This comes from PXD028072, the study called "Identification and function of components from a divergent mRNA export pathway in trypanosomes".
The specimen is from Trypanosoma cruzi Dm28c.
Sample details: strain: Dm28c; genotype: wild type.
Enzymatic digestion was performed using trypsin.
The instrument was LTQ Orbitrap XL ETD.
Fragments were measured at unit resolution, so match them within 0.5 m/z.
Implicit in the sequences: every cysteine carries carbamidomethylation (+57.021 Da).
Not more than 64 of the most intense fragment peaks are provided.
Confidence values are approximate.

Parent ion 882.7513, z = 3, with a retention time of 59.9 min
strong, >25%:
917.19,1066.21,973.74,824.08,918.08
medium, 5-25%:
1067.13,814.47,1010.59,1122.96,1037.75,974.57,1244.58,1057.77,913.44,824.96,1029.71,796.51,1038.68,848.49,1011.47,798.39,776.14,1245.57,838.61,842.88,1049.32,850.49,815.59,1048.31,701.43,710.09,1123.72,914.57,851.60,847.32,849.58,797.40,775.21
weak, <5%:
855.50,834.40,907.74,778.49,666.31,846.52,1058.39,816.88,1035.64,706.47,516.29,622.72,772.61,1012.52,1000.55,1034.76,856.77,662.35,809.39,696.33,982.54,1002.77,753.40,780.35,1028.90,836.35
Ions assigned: y(6) (798.39), y(8) +PD (1010.59), y(10) +PH (1244.58), y(14)^2+ (824.08), y(16)^2+ +VS (917.19), y(17)^2+ +I (973.74), y(18)^2+ +Q (1037.75), y(19)^2+ +G (1066.21), y(20)^2+ +L (1122.96), b(5) (516.29), b(8) +GQI (814.47), b(10) +VS (1000.55), y(6)-H2O (780.35), y(7) or b(9) (913.44), b(8) isotope (815.59), y(8) isotope (1011.47), y(10) isotope (1245.57)
Hits:
  SADELGQIVSPMSSPHPDVMVMYR (prob. 0.99)
Mods: none
Calculated monoisotopic mass: 2645.2288 Da
Error: +1.2 ppm
Explained intensity: 55%
Protein: Mannosyltransferase (TCDM_01114, V5DRF7)
Species: Trypanosoma cruzi
Order not fixed by the main ion series: S1-E4, V9-S10, P11-S14, P15-H16, P17-D18, V19-R24